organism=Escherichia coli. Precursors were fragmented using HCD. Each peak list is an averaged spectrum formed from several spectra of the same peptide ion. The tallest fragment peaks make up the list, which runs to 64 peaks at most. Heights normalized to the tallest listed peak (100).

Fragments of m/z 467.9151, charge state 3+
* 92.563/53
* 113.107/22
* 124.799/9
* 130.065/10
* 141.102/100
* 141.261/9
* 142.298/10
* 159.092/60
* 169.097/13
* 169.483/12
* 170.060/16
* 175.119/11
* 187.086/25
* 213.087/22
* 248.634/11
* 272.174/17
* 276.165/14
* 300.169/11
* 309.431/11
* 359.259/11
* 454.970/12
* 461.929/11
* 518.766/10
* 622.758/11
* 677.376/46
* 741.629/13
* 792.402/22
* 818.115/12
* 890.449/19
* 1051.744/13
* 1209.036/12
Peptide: LWVNPDCGLKTR
Probability correct: 0.90
Elemental formula: C62H100N18O17S
Calculated monoisotopic mass: 1400.7235 Da
Intensity explained: 29%
Backbone bonds with an ion: 5 of 11
From protein: 5-methyltetrahydropteroyltriglutamate--homocysteine methyltransferase (metE, P25665)
Protein's organism: Escherichia coli
Identified fragments:
* 92.563/53 = unassigned
* 113.107/22 = unassigned
* 124.799/9 = unassigned
* 130.065/10 = unassigned
* 141.102/100 = unassigned
* 141.261/9 = unassigned
* 142.298/10 = unassigned
* 159.092/60 = immonium W
* 169.097/13 = unassigned
* 169.483/12 = unassigned
* 170.060/16 = unassigned
* 175.119/11 = y1
* 187.086/25 = unassigned
* 213.087/22 = unassigned
* 248.634/11 = unassigned
* 272.174/17 = a2
* 276.165/14 = y2
* 300.169/11 = b2
* 309.431/11 = unassigned
* 359.259/11 = unassigned
* 454.970/12 = unassigned
* 461.929/11 = unassigned
* 518.766/10 = unassigned
* 622.758/11 = unassigned
* 677.376/46 = y6
* 741.629/13 = unassigned
* 792.402/22 = y7
* 818.115/12 = unassigned
* 890.449/19 = unassigned
* 1051.744/13 = unassigned
* 1209.036/12 = unassigned